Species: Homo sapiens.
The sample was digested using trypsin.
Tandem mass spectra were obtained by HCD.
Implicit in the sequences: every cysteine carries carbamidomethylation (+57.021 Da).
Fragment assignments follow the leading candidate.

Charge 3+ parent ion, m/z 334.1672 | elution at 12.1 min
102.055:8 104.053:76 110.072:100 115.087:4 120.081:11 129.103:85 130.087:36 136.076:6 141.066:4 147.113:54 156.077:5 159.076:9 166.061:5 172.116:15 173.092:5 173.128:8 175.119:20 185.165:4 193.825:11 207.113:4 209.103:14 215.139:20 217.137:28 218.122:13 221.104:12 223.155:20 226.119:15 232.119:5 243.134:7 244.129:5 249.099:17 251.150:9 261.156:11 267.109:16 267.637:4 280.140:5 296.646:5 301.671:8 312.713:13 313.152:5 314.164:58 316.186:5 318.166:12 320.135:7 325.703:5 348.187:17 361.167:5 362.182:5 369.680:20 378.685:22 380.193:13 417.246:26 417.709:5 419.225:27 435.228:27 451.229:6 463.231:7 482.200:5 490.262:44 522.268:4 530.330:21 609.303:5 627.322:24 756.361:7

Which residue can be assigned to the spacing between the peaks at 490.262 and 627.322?
A difference of 137.060 is observed; it matches histidine (H), residue mass 137.059.

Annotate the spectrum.
* 147.113 = y1 +K
* 261.156 = y2 +N
* 348.187 = y3 +S
* 419.225 = y4 +A
* 490.262 = y5 +A
* 627.322 = y6 +H
* 314.164 = y6++
* 756.361 = y7 +Q[Deamidated]
* 378.685 = y7++
* 435.228 = y8++ +L
* 129.103 = y1-H2O
* 130.087 = y1-NH3
* 244.129 = y2-NH3
* 369.680 = y7-H2O++
* 217.137 = a2
* 141.066 = int AS-H2O
* 159.076 = int AS
* 209.103 = int HA
* 215.139 = int LQ[Deamidated]-CO
* 243.134 = int LQ[Deamidated]
* 267.109 = int Q[Deamidated]H
* 280.140 = int HAA
* 380.193 = int LQ[Deamidated]H
* 451.229 = int LQ[Deamidated]HA
* 104.053 = M immonium
* 110.072 = H immonium

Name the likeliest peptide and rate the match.
  MLQ[Deamidated]HAASNK (confidence 99%)